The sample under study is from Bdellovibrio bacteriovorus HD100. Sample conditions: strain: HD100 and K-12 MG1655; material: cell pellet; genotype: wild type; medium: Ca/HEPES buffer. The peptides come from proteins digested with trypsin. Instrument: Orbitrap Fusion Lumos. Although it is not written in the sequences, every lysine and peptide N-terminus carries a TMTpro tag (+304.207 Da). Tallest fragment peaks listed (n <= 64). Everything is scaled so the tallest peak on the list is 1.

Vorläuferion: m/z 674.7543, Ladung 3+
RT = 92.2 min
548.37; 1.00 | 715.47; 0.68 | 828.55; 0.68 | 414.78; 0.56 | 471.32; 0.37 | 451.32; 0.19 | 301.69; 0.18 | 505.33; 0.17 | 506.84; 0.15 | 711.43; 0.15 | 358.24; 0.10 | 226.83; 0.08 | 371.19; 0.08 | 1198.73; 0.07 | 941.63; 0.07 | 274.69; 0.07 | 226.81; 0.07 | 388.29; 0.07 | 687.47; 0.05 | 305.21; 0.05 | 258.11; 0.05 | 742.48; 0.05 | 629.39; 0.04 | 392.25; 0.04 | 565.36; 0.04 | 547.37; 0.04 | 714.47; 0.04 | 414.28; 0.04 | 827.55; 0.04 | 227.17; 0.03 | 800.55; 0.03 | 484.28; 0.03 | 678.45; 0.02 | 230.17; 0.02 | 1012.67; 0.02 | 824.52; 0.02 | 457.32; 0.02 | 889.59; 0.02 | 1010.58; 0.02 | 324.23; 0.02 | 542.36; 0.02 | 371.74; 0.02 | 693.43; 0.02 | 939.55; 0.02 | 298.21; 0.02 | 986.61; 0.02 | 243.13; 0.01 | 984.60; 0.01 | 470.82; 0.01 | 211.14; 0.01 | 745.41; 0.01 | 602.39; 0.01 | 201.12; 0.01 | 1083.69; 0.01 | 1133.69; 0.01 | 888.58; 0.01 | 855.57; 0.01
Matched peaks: y1 451.32, y2 548.37, y2(2+) 274.69, y3 711.43, y4 824.52, y6 1010.58, b1 392.25, b2 505.33, b3 602.39, b4 715.47, b5 828.55, b6 941.63, b7 1012.67, b9 1198.73, y3-H2O 693.43, a4 687.47, a5 800.55, internal LP 211.14, internal IL 227.17, internal AAD 258.11, internal LLA 298.21, internal LPI 324.23, internal LAAD 371.19, intact tag 305.21
Proposed sequence: SLPILLAADLYPK (99%)
Modifications: only the fixed ones | Formula: C84[13C]14H162N16[15N]4O24 | Mass error: -0.6 ppm | Bonds covered: 11 of 12 | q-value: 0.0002 | Protein match: DNA primase (dnaG, Q6MR58) | Residues: 326-338 | Neutral mass: 2021.241 Da | Stretches of unproven order: A8-D9